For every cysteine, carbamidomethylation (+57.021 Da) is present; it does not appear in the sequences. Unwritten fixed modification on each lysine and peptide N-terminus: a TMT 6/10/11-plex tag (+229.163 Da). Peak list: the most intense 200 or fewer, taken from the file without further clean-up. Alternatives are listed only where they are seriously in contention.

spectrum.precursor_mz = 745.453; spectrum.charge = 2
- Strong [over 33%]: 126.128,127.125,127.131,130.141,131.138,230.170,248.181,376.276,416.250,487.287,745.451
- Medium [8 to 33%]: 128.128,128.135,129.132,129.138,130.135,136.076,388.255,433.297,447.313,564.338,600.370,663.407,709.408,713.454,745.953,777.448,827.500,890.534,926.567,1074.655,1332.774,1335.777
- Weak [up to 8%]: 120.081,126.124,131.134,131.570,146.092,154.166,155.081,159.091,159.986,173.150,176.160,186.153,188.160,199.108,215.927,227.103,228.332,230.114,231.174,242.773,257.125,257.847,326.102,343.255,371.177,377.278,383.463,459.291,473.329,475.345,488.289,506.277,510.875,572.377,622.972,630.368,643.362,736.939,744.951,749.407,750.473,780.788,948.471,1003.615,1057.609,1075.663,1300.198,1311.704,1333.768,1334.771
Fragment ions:
  230.170 tag ion
  126.128 reporter ion
  130.141 reporter ion
  127.125 reporter ion
  487.287 b2+
  376.276 y1+
  127.131 reporter ion
  745.451 p++
  131.138 reporter ion
  416.250 b1+
  129.138 reporter ion
  433.297 y2+
  128.135 reporter ion
  600.370 b3+
  564.338 y3+
  827.500 b5+
  777.448 y5+
  129.132 reporter ion
  890.534 y6+
  745.953 p++ isotope
  663.407 y4+
  130.135 reporter ion
  388.255 a1+
  1074.655 y8+
  713.454 b4+
  926.567 b6+
  128.128 reporter ion
  572.377 a3+
  1075.663 y8+ isotope
  1003.615 y7+
  459.291 a2+
  377.278 y1+ isotope
  488.289 b2+ isotope
  736.939 p-NH3++
  1057.609 b7+
  126.124 reporter ion
  159.091 Imm-W
  131.134 reporter ion
  231.174 tag ion isotope
Putative peptide: WAILNVMGK, high, 99%
Modified residues: only the fixed ones
Elemental formula: C64[13C]8H118N14[15N]2O15S
Calculated mass: 1488.8892 Da
Share of listed intensity explained: 76%
Bond coverage: 8 of 8
Observed mass: 1488.891 Da
Order not shown by the fragments: none

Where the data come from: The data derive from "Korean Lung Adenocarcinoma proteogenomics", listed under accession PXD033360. The material is from Homo sapiens. The sample: material: lung tissue; clinical group: never-smoker lung adenocarcinoma without EGFR or ALK alteration; extract: tryptic peptides, high-pH reversed-phase fraction, global proteome; fraction: 12. Enzyme used for proteolysis: trypsin. Instrument: Q Exactive; fragmentation: HCD.